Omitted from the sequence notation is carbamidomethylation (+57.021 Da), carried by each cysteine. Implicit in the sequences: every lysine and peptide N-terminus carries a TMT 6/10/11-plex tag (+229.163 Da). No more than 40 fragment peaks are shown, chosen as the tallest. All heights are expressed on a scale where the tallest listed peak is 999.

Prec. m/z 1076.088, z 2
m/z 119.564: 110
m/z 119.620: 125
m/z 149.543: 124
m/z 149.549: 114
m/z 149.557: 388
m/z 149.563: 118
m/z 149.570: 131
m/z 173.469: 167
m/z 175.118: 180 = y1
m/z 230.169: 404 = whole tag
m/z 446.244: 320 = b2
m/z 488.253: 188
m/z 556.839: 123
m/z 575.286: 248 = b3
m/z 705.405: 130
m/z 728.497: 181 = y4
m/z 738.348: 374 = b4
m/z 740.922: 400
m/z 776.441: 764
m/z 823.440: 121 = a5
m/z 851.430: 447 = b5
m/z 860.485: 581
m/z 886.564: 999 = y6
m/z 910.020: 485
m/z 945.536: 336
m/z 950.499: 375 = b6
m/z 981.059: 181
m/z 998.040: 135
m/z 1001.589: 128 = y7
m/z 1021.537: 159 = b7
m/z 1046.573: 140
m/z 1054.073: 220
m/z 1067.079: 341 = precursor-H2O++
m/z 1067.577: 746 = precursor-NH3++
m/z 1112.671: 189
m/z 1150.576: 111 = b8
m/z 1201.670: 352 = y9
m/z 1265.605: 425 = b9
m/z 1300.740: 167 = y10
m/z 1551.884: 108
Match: TDEYLVAEDGTPVKR (confidence 99%)
Modified residues: only the fixed ones
Backbone bonds with an ion: 10 of 14
Protein match: Diphosphomevalonate decarboxylase (CTHT_0020910, G0S3G3)
Protein positions: 380-394
Organism: Chaetomium thermophilum

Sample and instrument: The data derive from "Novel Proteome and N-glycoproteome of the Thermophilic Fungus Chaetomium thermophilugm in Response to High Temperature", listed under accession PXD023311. The sample comes from Thermochaetoides thermophila. The digestion used trypsin. Instrument used: Q Exactive Plus. Fragmentation used: HCD.